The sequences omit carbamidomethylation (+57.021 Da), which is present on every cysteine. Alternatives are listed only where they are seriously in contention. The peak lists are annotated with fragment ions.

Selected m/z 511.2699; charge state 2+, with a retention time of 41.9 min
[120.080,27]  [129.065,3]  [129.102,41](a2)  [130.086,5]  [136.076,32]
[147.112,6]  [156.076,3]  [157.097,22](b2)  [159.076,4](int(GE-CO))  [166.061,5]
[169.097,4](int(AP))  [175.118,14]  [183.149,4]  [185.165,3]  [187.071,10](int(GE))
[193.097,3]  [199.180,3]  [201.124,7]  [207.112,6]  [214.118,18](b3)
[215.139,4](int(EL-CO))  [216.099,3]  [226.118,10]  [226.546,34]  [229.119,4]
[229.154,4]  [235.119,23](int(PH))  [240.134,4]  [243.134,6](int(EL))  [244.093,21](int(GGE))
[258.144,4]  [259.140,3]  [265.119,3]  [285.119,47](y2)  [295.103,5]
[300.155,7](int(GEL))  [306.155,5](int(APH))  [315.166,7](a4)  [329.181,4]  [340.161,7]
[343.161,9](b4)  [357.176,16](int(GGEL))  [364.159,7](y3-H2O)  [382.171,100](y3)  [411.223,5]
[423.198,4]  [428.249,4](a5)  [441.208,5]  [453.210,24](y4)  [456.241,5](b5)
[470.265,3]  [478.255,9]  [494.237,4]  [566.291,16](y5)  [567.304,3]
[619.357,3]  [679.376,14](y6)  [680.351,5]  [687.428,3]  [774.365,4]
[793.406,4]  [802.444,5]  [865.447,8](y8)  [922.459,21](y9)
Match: VGGELIAPHE
Estimated probability: 99%
PTMs: none
Calculated mass: 1020.5240 Da
Intensity explained: 63%
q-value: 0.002
From protein: 2-oxoacid:acceptor oxidoreductase subunit alpha (CBS1_05665, A0ABX5QS80)
Protein positions: 365-374
Organism: Fervidobacterium changbaicum
Cleavage: one end was not made by the enzyme

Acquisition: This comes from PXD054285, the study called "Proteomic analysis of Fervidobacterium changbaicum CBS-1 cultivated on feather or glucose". Taxon: Fervidobacterium changbaicum. Experimental condition: strain: CBS-1; genome: CP026721. The digestion used trypsin. The instrument in this experiment was Orbitrap Exploris 480.